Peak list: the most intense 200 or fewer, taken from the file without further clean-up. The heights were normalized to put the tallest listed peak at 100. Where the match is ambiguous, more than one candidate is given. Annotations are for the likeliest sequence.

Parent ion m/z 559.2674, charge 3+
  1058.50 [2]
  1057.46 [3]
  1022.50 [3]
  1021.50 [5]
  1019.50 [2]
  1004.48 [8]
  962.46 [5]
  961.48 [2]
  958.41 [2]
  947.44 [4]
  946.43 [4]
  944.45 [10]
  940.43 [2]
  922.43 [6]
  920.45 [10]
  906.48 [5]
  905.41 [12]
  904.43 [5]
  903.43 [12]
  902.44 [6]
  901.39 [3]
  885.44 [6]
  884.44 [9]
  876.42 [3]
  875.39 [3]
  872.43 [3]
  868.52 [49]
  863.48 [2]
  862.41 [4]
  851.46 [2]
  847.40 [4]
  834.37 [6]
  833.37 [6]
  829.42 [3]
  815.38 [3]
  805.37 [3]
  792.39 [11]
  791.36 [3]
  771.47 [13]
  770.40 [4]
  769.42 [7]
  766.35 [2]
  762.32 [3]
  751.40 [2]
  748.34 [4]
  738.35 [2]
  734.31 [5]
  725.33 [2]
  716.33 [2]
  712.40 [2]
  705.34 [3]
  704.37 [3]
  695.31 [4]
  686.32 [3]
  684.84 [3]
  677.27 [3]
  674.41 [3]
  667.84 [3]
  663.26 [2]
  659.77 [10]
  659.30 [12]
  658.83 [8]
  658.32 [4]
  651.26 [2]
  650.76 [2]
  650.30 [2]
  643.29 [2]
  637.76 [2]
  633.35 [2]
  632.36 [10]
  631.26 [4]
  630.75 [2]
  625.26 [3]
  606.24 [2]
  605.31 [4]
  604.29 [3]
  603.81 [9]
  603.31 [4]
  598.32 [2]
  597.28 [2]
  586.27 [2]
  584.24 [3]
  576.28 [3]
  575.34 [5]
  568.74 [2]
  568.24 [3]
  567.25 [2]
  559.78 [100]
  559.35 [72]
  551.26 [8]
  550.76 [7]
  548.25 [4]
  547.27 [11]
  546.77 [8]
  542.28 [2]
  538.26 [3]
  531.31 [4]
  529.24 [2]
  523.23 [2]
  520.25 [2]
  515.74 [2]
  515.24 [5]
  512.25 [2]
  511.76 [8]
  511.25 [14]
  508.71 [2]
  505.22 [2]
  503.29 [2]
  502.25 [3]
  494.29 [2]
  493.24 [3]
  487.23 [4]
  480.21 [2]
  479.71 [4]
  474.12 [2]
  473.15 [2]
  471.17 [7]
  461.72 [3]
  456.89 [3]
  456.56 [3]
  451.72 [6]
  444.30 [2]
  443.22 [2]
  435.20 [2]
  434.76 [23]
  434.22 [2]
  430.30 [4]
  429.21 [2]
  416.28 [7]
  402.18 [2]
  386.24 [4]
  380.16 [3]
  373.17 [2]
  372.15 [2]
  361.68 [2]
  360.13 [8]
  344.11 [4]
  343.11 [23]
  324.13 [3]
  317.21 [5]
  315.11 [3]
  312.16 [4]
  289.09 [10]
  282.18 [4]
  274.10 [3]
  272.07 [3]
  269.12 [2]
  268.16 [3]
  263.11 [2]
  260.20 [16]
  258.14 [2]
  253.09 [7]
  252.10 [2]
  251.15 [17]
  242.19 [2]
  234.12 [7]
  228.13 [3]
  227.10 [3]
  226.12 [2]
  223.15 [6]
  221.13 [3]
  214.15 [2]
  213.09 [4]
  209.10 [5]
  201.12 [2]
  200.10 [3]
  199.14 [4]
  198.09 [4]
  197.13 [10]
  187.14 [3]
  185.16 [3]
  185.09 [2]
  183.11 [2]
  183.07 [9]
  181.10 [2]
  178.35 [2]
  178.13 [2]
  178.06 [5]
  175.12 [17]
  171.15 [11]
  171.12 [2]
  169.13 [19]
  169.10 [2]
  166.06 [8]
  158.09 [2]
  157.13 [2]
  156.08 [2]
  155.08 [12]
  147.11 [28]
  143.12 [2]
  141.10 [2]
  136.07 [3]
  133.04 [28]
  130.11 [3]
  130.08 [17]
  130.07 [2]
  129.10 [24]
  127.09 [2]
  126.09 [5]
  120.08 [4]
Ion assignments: y1 147.11 | y2 260.20 | y4 416.28 | y5 531.31 | y6 632.36 | y7 769.42 | y8 884.44 | y9 1021.50 | y9++ 511.25 | y10++ 546.77 | y11++ 603.31 | b2 183.07 | b3 343.11 | b4 471.17 | b5 584.24 | b11++ 630.75 | y1-H2O 129.10 | y1-NH3 130.08 | y7-H2O 751.40 | y8-NH3++ 434.22 | y9-NH3 1004.48 | y9-H2O++ 502.25 | y10-NH3++ 538.26 | y12-NH3++ 658.83 | y13-H2O++ 738.35 | a2 155.08 | a3 315.11 | int TDG 274.10 | int AC[Carbamidomethyl]Q 360.13 | imm C(cam) 133.04 | y1-H2O M+1 130.11 | b3 M+1 344.11 | y9++ M+1 511.76 | y9++ M+2 512.25 | y10++ M+1 547.27 | y8 M+1 885.44 | y9 M+1 1022.50
Match: [Gln->pyro-Glu]-QAC[Carbamidomethyl]QLAHDHTDGVIK - 99%
Modified residues: cyclisation to pyroglutamate on the N-terminus and carbamidomethylation on C3; Formula: C70H110N22O24S; Monoisotopic mass: 1674.7784 Da; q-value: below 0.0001; Measured neutral mass: 1674.780 Da; Order not shown by the fragments: Q1-A2, G12-V13
Likely also present: VVQC[Carbamidomethyl]SDLGLK, 2+, precursor 559.80. Ions: b2 199.14 | y3 317.21 | y4 430.30 | b4 487.23 | y7 792.39

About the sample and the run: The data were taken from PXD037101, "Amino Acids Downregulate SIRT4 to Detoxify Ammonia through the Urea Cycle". Species sampled: Mus musculus. Recorded for this sample: material: liver; extract: carbamyl-lysine peptide immunoenrichment. Digestion enzyme: trypsin. Instrument and fragmentation method: Orbitrap Fusion Lumos, HCD.